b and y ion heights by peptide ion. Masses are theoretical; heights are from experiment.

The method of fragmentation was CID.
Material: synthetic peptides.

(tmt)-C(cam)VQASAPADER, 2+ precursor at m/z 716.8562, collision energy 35
304.162, 70 y2+
329.661, 2 y6++
373.177, 2 y7++
390.201, 12 b1+
419.188, 2 y3+
489.269, 9 b2+
490.226, 3 y4+
587.278, 15 y5+
617.328, 21 b3+
658.315, 6 y6+
688.365, 16 b4+
745.348, 9 y7+
775.397, 10 b5+
816.385, 8 y8+
846.434, 27 b6+
943.487, 1 b7+
944.443, 10 y9+
1014.524, 4 b8+
1043.512, 7 y10+
1129.551, 100 b9+
1258.594, 15 b10+

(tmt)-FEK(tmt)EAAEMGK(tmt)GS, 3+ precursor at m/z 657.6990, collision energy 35
377.239, 4 b1+
419.221, 1 y6++
432.273, 9 b3++
496.794, 28 b4++
506.281, 10 b2+
520.329, 3 y3+
532.313, 33 b5++
554.779, 3 y9++
567.832, 31 b6++
577.351, 23 y4+
632.353, 57 b7++
697.873, 17 b8++
708.391, 22 y5+
726.384, 7 b9++
733.408, 17 y10++
797.929, 15 y11++
837.434, 15 y6+
863.539, 2 b3+
908.471, 100 y7+
979.508, 12 y8+
992.582, 3 b4+
1063.619, 1 b5+
1108.551, 4 y9+
1134.656, 1 b6+
1263.698, 2 b7+
1394.739, 2 b8+

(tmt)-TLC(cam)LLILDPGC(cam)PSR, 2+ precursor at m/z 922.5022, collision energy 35
444.302, 1 b2+
604.333, 3 b3+
673.309, 100 y6+
717.417, 5 b4+
788.336, 2 y7+
830.501, 11 b5+
901.420, 2 y8+
943.585, 11 b6+
1014.504, 2 y9+
1056.669, 7 b7+
1127.588, 2 y10+
1171.696, 78 b8+
1400.703, 1 y12+

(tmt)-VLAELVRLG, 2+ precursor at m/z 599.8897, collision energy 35
189.123, 3 y2+
329.239, 23 b1+
343.713, 4 y6++
345.224, 5 y3+
379.232, 1 y7++
435.774, 29 y8++
442.323, 21 b2+
444.293, 6 y4+
505.832, 100 b7++
513.360, 23 b3+
557.377, 47 y5+
562.374, 53 b8++
642.402, 41 b4+
686.420, 9 y6+
755.486, 33 b5+
757.457, 22 y7+
854.555, 14 b6+
870.541, 47 y8+

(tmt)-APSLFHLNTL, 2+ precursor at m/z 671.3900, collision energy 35
301.207, 6 b1+
347.193, 2 y3+
398.260, 1 b2+
441.755, 85 b6++
460.277, 2 y4+
485.292, 3 b3+
498.297, 54 b7++
555.319, 100 b8++
597.336, 94 y5+
598.376, 17 b4+
605.843, 44 b9++
744.404, 6 y6+
745.445, 54 b5+
882.503, 25 b6+
995.588, 13 b7+
1041.573, 6 y9+

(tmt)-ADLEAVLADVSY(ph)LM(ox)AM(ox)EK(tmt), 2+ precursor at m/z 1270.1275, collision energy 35
376.276, 10 y1+
416.234, 30 b2+
505.318, 6 y2+
529.318, 12 b3+
652.354, 7 y3+
658.361, 46 b4+
723.391, 11 y4+
729.398, 58 b5+
764.337, 3 y10++
799.856, 2 y11++
828.466, 98 b6+
856.398, 7 y12++
870.426, 10 y5+
905.932, 2 y13++
941.551, 83 b7+
983.510, 16 y6+
1005.972, 2 y15++
1012.588, 56 b8+
1062.514, 3 y16++
1120.027, 5 y17++
1127.615, 100 b9+
1226.540, 69 y7+
1313.572, 43 y8+
1412.640, 46 y9+
1527.667, 28 y10+
1556.745, 9 b12+
1598.704, 31 y11+
1669.829, 15 b13+
1711.789, 35 y12+
1810.857, 9 y13+
1816.864, 8 b14+
1881.894, 15 y14+
1887.901, 7 b15+

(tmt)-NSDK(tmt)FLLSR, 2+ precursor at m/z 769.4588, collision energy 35
262.151, 2 y2+
344.213, 8 b1+
375.235, 5 y3+
431.245, 6 b2+
452.269, 1 b4++
488.319, 11 y4+
496.826, 100 y6++
525.803, 6 b5++
546.272, 96 b3+
554.340, 3 y7++
582.345, 27 b6++
597.856, 5 y8++
635.388, 5 y5+
638.887, 26 b7++
682.403, 24 b8++
903.530, 7 b4+
992.645, 83 y6+
1050.598, 8 b5+
1107.672, 7 y7+
1163.682, 6 b6+
1194.704, 7 y8+
1276.767, 8 b7+
1363.799, 31 b8+

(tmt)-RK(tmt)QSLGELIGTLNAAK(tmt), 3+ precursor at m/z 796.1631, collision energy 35
376.276, 43 y1+
386.271, 7 b1+
436.298, 6 b3++
447.313, 27 y2+
452.277, 1 y7++
479.814, 3 b4++
518.350, 21 y3+
536.356, 8 b5++
564.866, 10 b6++
629.388, 100 b7++
629.882, 10 y10++
632.393, 50 y4+
658.393, 8 y11++
685.930, 63 b8++
714.935, 6 y12++
742.472, 59 b9++
743.529, 21 b2+
745.477, 48 y5+
758.451, 12 y13++
770.982, 60 b10++
821.506, 23 b11++
822.480, 17 y14++
846.525, 15 y6+
871.588, 1 b3+
878.048, 45 b12++
903.546, 56 y7+
935.070, 52 b13++
958.620, 3 b4+
970.588, 29 b14++
1001.109, 8 y15++
1006.107, 34 b15++
1016.630, 13 y8+
1071.704, 3 b5+
1128.725, 3 b6+
1129.714, 19 y9+
1257.768, 6 b7+
1258.757, 5 y10+
1315.778, 3 y11+
1370.852, 2 b8+
1483.936, 2 b9+
1515.894, 1 y13+
1540.958, 2 b10+

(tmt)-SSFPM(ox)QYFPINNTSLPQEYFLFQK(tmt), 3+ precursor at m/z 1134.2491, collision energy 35
376.276, 10 y1+
404.234, 2 b2+
456.281, 1 y5++
504.334, 9 y2+
551.303, 10 b3+
602.334, 1 y7++
648.355, 2 b4+
651.403, 19 y3+
714.890, 51 y9++
764.487, 15 y4+
771.432, 12 y10++
795.391, 4 b5+
814.948, 8 y11++
865.472, 7 y12++
911.555, 17 y5+
922.493, 8 y13++
923.449, 8 b6+
979.515, 22 y14++
1074.619, 16 y6+
1084.583, 98 y16++
1086.513, 50 b7+
1158.117, 18 y17++
1203.661, 8 y7+
1233.581, 100 b8+
1239.649, 5 y18++
1303.678, 2 y19++
1330.634, 2 b9+
1331.720, 3 y8+
1377.196, 5 y20++
1425.722, 10 y21++
1428.772, 89 y9+
1443.718, 15 b10+
1499.257, 2 y22++
1541.857, 6 y10+
1542.773, 8 y23++
1557.761, 5 b11+
1628.889, 6 y11+
1671.804, 3 b12+
1729.936, 1 y12+
1772.852, 3 b13+
1859.884, 2 b14+
1958.022, 1 y14+
1972.968, 13 b15+

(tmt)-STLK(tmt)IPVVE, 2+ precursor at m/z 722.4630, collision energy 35
247.129, 3 y2+
317.202, 3 b1+
418.250, 4 b2+
443.250, 11 y4+
444.800, 47 b4++
501.342, 83 b5++
513.842, 2 y7++
531.334, 5 b3+
549.868, 13 b6++
556.334, 3 y5+
599.402, 100 b7++
648.936, 99 b8++
888.592, 18 b4+
913.592, 5 y6+
1001.676, 32 b5+
1026.676, 3 y7+
1127.724, 3 y8+
1197.797, 2 b7+

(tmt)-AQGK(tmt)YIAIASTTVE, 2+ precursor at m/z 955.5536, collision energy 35
429.266, 2 b2+
595.869, 67 b7++
652.411, 62 b8++
687.929, 100 b9++
731.445, 62 b10++
781.969, 31 b11++
832.493, 60 b12++
843.545, 5 b4+
882.027, 26 b13++
1006.609, 10 b5+
1119.693, 19 b6+
1190.730, 19 b7+
1303.814, 24 b8+
1374.851, 12 b9+
1461.883, 5 b10+

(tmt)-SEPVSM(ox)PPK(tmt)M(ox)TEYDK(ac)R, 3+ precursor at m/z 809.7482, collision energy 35
230.629, 2 y3++
317.202, 3 b1+
345.224, 66 y2+
376.682, 2 y5++
446.245, 18 b2+
460.251, 1 y3+
543.298, 2 b3+
623.315, 6 y4+
642.366, 5 b4+
714.402, 6 b9++
729.398, 6 b5+
752.357, 3 y5+
776.406, 19 y10++
787.920, 8 b10++
838.444, 3 b11++
849.923, 2 y11++
853.405, 1 y6+
876.433, 10 b6+
893.439, 4 y12++
902.965, 8 b12++
984.497, 2 b13++
991.500, 21 y14++
1042.010, 100 b14++
1056.021, 2 y15++
1127.063, 5 b15++
1574.832, 1 b10+